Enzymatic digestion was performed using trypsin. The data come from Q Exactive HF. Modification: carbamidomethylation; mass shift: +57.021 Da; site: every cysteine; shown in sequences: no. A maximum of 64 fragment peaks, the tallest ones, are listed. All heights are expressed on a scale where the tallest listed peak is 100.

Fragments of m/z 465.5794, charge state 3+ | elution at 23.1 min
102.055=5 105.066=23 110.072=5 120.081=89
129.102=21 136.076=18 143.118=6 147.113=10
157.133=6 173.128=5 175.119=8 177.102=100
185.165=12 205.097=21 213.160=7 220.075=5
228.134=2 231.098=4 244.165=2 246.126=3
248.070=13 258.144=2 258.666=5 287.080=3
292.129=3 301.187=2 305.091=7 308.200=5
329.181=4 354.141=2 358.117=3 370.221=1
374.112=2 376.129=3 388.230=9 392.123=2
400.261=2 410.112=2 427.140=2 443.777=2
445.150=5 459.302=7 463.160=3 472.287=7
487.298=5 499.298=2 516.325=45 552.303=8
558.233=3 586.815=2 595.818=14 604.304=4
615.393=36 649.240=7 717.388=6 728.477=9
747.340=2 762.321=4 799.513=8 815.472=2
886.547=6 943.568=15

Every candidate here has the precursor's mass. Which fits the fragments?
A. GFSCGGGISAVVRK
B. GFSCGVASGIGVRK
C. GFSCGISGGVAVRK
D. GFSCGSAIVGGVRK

It is D, GFSCGSAIVGGVRK.

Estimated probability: 99%
Peak annotations: 120.081 F immonium, 129.102 y1-H2O, 147.113 y1, 177.102 a2, 185.165 internal IV-CO, 205.097 b2, 213.160 internal IV, 220.075 internal SC-CO, 248.070 internal SC, 258.666 y5²⁺, 287.080 internal SCG-H2O, 292.129 b3, 305.091 internal SCG, 308.200 y6²⁺, 329.181 internal GSAI, 370.221 internal GGVR, 376.129 internal CGSA, 392.123 internal SCGS, 400.261 y8²⁺, 443.777 y9²⁺, 459.302 y4, 472.287 y10²⁺, 499.298 y5-NH3, 516.325 y5, 552.303 y11²⁺, 586.815 y12-H2O²⁺, 595.818 y12²⁺, 615.393 y6, 649.240 b7-H2O, 728.477 y7, 762.321 b8-H2O, 799.513 y8, 886.547 y9, 943.568 y10